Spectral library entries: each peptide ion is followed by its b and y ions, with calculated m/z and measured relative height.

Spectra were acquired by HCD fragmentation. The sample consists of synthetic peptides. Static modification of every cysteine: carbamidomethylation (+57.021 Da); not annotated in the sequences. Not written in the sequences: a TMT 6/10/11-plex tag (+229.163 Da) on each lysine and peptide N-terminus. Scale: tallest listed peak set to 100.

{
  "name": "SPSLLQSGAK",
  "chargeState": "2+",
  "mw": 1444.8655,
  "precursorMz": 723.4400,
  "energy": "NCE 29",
  "msms": [[317.202, 100, "b1"], [1129.678, 91, "y9"], [565.343, 50, "y9^2"], [719.425, 42, "y5"], [591.366, 39, "y4"], [727.455, 38, "b5"], [832.509, 29, "y6"], [376.276, 25, "y1"], [614.371, 24, "b4"], [504.334, 23, "y3"], [855.514, 21, "b6"], [942.546, 11, "b7"], [447.313, 8, "y2"], [501.287, 6, "b3"], [1032.625, 6, "y8"], [945.593, 5, "y7"], [999.567, 3, "b8"]]
}

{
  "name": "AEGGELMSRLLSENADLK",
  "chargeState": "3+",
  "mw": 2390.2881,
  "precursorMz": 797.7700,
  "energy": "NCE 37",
  "msms": [[489.360, 100, "y2"], [951.975, 100, "b16^2"], [376.276, 75, "y1"], [786.419, 43, "b6"], [789.467, 41, "y5"], [673.335, 31, "b5"], [301.207, 27, "b1"], [430.250, 22, "b2"], [1005.541, 22, "y7"], [580.800, 20, "b9^2"], [859.987, 20, "y13^2"], [981.530, 20, "y16^2"], [604.387, 16, "y3"], [917.460, 16, "b7"], [1046.051, 16, "y17^2"], [801.922, 14, "b13^2"], [918.509, 14, "y6"], [675.424, 12, "y4"], [1008.517, 10, "b17^2"], [1231.710, 10, "y9"], [693.884, 8, "b11^2"], [737.400, 8, "b12^2"], [737.925, 8, "y11^2"], [803.445, 8, "y12^2"], [858.943, 8, "b14^2"], [637.342, 6, "b10^2"], [894.462, 6, "b15^2"], [487.271, 4, "b3"], [544.293, 4, "b4"], [924.509, 4, "y14^2"], [1004.492, 4, "b8"]]
}

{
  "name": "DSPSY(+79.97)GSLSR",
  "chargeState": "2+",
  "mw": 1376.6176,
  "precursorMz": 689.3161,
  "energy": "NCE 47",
  "msms": [[345.197, 100, "b1"], [175.119, 84, "y1"], [432.229, 55, "b2"], [616.314, 37, "b4"], [262.151, 33, "y2"], [1033.435, 19, "y9"], [375.235, 14, "y3"], [519.289, 13, "y5"], [946.403, 12, "y8"], [916.365, 11, "b6"], [859.344, 9, "b5"], [462.267, 8, "y4"], [1003.397, 7, "b7"], [849.350, 6, "y7"], [529.282, 5, "b3"], [762.318, 5, "y6"]]
}

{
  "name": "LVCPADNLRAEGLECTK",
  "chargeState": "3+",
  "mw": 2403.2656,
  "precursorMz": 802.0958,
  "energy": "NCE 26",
  "msms": [[760.409, 100, "y11^2"], [343.254, 71, "b1"], [376.276, 57, "y1"], [442.323, 57, "b2"], [885.470, 57, "b6"], [602.353, 43, "b3"], [770.443, 43, "b5"], [901.967, 43, "y14^2"], [981.982, 43, "y15^2"], [1031.517, 43, "y16^2"], [637.354, 29, "y3"], [766.397, 29, "y4"], [936.502, 29, "y6"], [477.323, 14, "y2"], [634.853, 14, "b9^2"], [734.893, 14, "b11^2"], [999.513, 14, "b7"], [1136.582, 14, "y8"]]
}

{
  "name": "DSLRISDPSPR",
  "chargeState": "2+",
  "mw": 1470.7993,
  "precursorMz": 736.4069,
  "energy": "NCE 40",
  "msms": [[456.257, 100, "y4"], [1016.557, 38, "b7"], [175.119, 9, "y1"], [508.782, 9, "b7^2"], [272.172, 8, "y2"], [345.197, 5, "b1"], [701.414, 4, "b4"], [432.229, 3, "b2"], [545.313, 3, "b3"], [359.204, 2, "y3"], [901.530, 2, "b6"], [564.312, 1, "y10^2"]]
}

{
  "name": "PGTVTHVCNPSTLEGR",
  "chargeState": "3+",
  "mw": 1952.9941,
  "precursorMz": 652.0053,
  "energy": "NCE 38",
  "msms": [[685.408, 100, "b5"], [175.119, 71, "y1"], [584.361, 71, "b4"], [485.292, 57, "b3"], [759.400, 46, "y7"], [232.140, 39, "y2"], [1033.473, 30, "y9"], [411.737, 26, "b6^2"], [873.442, 14, "y8"], [662.347, 13, "y6"], [822.467, 13, "b6"], [384.244, 11, "b2"], [1132.542, 11, "y10"], [575.315, 10, "y5"], [474.267, 8, "y4"], [361.183, 7, "y3"], [461.271, 4, "b7^2"], [181.095, 3, "y3^2"], [598.308, 3, "b9^2"], [921.536, 3, "b7"], [541.287, 2, "b8^2"]]
}

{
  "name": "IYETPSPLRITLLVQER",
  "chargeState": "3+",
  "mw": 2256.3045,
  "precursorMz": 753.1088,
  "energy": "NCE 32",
  "msms": [[175.119, 100, "y1"], [958.036, 84, "y16^2"], [343.254, 80, "b1"], [811.983, 72, "y14^2"], [635.360, 60, "b3"], [736.408, 60, "b4"], [864.019, 56, "b13^2"], [920.493, 56, "b6"], [807.477, 48, "b12^2"], [858.504, 44, "y7"], [971.588, 44, "y8"], [644.373, 40, "y5"], [761.459, 40, "y13^2"], [1042.104, 36, "b16^2"], [913.553, 28, "b14^2"], [643.869, 24, "b9^2"], [977.582, 24, "b15^2"], [506.318, 20, "b2"], [669.417, 20, "y11^2"], [750.935, 20, "b11^2"], [876.504, 20, "y15^2"], [757.457, 16, "y6"], [531.289, 12, "y4"], [432.220, 8, "y3"], [564.348, 8, "y9^2"], [304.162, 4, "y2"]]
}

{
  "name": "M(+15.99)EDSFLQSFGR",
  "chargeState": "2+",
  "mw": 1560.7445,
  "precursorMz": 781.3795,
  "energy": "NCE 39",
  "msms": [[941.484, 100, "y8"], [175.119, 72, "y1"], [1185.553, 30, "y10"], [466.241, 24, "y4"], [1056.511, 23, "y9"], [707.383, 16, "y6"], [854.452, 16, "y7"], [855.376, 15, "b5"], [379.209, 13, "y3"], [594.299, 13, "y5"], [232.140, 11, "y2"], [968.460, 9, "b6"], [621.275, 7, "b3"], [471.246, 6, "y8^2"], [708.307, 6, "b4"], [377.206, 5, "b1"], [1183.550, 5, "b8"], [506.248, 3, "b2"]]
}

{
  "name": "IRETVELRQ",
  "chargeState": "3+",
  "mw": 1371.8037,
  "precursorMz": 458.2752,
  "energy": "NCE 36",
  "msms": [[479.282, 100, "b6^2"], [416.262, 60, "y3"], [545.304, 50, "y4"], [535.824, 25, "b7^2"], [644.373, 18, "y5"], [250.181, 16, "b2^2"], [414.761, 15, "b5^2"], [147.076, 14, "y1"], [745.420, 14, "y6"], [343.254, 11, "b1"], [365.226, 9, "b4^2"], [957.557, 8, "b6"], [314.703, 7, "b3^2"], [874.463, 7, "y7"], [303.178, 6, "y2"], [515.786, 2, "y8^2"], [729.446, 2, "b4"], [828.514, 2, "b5"], [1070.641, 2, "b7"], [613.875, 1, "b8^2"]]
}

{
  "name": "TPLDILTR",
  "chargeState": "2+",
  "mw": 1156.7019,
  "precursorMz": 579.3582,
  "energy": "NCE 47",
  "msms": [[656.382, 100, "b4"], [502.335, 81, "y4"], [175.119, 74, "y1"], [331.218, 52, "b1"], [827.499, 21, "y7"], [276.167, 12, "y2"], [769.466, 11, "b5"], [389.251, 9, "y3"], [541.355, 9, "b3"], [617.362, 9, "y5"], [730.446, 4, "y6"], [882.550, 1, "b6"]]
}

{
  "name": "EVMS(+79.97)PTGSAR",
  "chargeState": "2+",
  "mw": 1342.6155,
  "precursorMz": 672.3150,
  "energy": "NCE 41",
  "msms": [[175.119, 100, "y1"], [359.213, 99, "b1"], [458.281, 56, "b2"], [588.310, 43, "y6"], [589.322, 38, "b3"], [390.210, 13, "y4"], [246.156, 8, "y2"], [333.188, 6, "y3"], [491.257, 4, "y5"]]
}

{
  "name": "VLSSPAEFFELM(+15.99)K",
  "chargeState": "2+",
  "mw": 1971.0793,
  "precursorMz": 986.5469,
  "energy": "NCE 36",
  "msms": [[329.239, 100, "b1"], [442.323, 64, "b2"], [529.355, 63, "b3"], [616.387, 59, "b4"], [376.276, 42, "y1"], [913.519, 34, "b7"], [1060.588, 20, "b8"], [1336.699, 20, "b10"], [784.477, 13, "b6"], [1207.656, 11, "b9"], [1449.783, 10, "b11"], [636.395, 9, "y3"], [523.311, 8, "y2"], [912.506, 6, "y5"], [1356.707, 6, "y9"], [765.438, 5, "y4"], [1059.575, 5, "y6"], [1530.771, 3, "y11"], [1188.617, 2, "y7"], [1443.739, 2, "y10"], [1643.855, 2, "y12"], [713.440, 1, "b5"]]
}